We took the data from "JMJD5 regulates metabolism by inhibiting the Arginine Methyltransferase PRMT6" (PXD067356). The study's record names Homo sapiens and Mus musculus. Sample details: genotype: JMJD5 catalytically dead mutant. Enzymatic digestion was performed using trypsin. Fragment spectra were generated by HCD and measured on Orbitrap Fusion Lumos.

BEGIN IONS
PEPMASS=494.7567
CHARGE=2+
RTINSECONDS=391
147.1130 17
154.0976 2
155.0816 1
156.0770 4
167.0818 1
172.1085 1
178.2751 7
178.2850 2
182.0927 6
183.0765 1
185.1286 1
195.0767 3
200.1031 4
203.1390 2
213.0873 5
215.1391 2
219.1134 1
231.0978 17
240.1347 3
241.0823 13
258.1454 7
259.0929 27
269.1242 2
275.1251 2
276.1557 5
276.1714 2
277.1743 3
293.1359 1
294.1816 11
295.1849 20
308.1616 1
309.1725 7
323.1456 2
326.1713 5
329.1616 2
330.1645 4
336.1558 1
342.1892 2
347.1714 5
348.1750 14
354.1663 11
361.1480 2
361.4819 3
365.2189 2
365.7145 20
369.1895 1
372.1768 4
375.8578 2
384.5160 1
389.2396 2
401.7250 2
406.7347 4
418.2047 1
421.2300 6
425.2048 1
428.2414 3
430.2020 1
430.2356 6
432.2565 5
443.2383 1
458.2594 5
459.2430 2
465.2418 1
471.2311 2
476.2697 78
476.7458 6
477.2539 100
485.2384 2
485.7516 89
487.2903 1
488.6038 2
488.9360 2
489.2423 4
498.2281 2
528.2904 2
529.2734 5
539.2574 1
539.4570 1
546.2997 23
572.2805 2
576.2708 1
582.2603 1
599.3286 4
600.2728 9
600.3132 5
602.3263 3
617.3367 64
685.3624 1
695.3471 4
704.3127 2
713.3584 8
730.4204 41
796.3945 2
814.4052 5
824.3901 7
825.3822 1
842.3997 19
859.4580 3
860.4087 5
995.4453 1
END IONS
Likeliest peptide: EEIANREK (0.99)
Formula: C40H69N13O16
Calculated mass: 987.4985 Da
Backbone bonds with an ion: 7 of 7
Residues the ladder does not order: none
Fragment assignments:
m/z 485.75: precursor-H2O²⁺
m/z 617.34: y5
m/z 730.42: y6
m/z 259.09: b2
m/z 546.30: y4
m/z 365.71: y6²⁺
m/z 842.40: b7
m/z 147.11: y1
m/z 231.10: a2
m/z 348.18: b6-H2O²⁺
m/z 241.08: b2-H2O
m/z 354.17: b3-H2O
m/z 713.36: b6
m/z 309.17: y5²⁺
m/z 824.39: b7-H2O
m/z 258.15: y2-H2O
m/z 421.23: y7-H2O²⁺
m/z 430.24: y7²⁺
m/z 276.16: y2
m/z 600.31: y5-NH3
m/z 432.26: y3
m/z 529.27: y4-NH3
m/z 814.41: a7
m/z 599.33: y5-H2O
m/z 695.35: b6-H2O
m/z 372.18: b3
m/z 859.46: y7
m/z 528.29: y4-H2O
m/z 471.23: ANRE internal
m/z 342.19: ANR internal
m/z 825.38: b7-NH3
m/z 425.20: b4-H2O
m/z 685.36: a6
m/z 185.13: IA internal